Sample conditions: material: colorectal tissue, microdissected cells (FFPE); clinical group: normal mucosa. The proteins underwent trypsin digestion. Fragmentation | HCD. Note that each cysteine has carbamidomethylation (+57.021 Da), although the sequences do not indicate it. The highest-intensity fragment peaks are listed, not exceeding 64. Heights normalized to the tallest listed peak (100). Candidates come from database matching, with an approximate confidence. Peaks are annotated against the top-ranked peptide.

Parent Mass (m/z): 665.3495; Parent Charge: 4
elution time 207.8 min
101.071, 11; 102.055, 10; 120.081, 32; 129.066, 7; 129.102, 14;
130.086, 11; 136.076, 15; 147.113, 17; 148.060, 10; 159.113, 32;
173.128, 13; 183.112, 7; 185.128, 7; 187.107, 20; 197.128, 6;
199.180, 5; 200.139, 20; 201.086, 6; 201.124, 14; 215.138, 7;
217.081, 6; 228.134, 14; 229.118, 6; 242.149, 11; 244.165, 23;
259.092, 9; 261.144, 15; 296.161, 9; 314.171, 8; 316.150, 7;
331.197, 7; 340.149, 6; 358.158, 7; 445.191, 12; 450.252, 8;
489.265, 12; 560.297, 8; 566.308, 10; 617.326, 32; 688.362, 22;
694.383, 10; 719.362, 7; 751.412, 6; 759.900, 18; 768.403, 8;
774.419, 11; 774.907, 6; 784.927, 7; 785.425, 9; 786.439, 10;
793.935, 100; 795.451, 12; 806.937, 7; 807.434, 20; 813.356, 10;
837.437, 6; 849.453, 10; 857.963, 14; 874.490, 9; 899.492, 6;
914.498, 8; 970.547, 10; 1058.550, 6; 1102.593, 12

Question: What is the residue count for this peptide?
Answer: 27 residues.

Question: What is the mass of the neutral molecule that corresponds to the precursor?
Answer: The value is 2657.369 Da, the product of (m/z − 1.00728) and 4.

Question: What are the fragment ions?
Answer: 147.113 y1 | 244.165 y2 | 331.197 y3 | 489.265 y5 | 560.297 y6 | 617.326 y7 | 688.362 y8 | 793.935 y17 2+ | 857.963 y18 2+ | 914.498 y19 2+ | 187.107 b2 | 316.150 b3 | 445.191 b4 | 129.102 y1-H2O | 130.086 y1-NH3 | 314.171 y3-NH3 | 784.927 y17-H2O 2+ | 785.425 y17-NH3 2+ | 849.453 y18-NH3 2+ | 813.356 b8-H2O | 159.113 a2 | 129.066 internal GA | 173.128 internal SI-CO | 183.112 internal SI-H2O | 185.128 internal IA | 201.124 internal SI | 217.081 internal SE | 229.118 internal VE | 242.149 internal IQ | 259.092 internal EE | 340.149 internal VEE-H2O | 358.158 internal VEE | 101.071 immonium Q | 102.055 immonium E | 120.081 immonium F

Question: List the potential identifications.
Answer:
* SVEEVASEIQPFLRGAGSIAGASASPK, probability 99%

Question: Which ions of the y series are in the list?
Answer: y1, y2, y3, y5, y6, y7, y8, y17, y18 and y19.

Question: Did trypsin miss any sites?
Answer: 1 left uncut: after R14.